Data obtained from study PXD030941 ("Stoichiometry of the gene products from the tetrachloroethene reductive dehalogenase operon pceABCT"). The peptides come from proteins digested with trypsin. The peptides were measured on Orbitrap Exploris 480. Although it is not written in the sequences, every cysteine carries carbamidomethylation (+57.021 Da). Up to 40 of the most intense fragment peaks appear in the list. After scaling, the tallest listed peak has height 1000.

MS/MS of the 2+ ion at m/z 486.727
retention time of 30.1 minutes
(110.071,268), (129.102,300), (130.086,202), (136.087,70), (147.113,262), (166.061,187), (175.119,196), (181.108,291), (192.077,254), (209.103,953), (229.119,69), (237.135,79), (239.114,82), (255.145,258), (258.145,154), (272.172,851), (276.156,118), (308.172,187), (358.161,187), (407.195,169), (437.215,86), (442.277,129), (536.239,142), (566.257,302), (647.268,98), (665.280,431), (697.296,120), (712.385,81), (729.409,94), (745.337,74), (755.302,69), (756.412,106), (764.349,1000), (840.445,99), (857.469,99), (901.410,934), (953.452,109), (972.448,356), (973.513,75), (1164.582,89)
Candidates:
1) AHVEEMEK, 99%
Formula: C40H65N11O15S | Calculated mass: 971.4382 Da | Bond coverage: 7 of 7 | Precursor neutral mass: 971.439 Da | Residues whose order the peaks leave open: none
Assignments: 764.349 y6+, 209.103 b2+, 901.410 y7+, 665.280 y5+, 972.448 prec+, 566.257 b5+, 129.102 y1-H2O+, 181.108 a2+, 110.071 immonium H, 147.113 y1+, 130.086 y1-NH3+, 308.172 b3+, 358.161 internal VEE, 407.195 y3+, 258.145 y2-H2O+, 536.239 y4+, 697.296 b6+, 276.156 y2+, 647.268 y5-H2O+, 437.215 b4+, 237.135 internal HV, 229.119 internal VE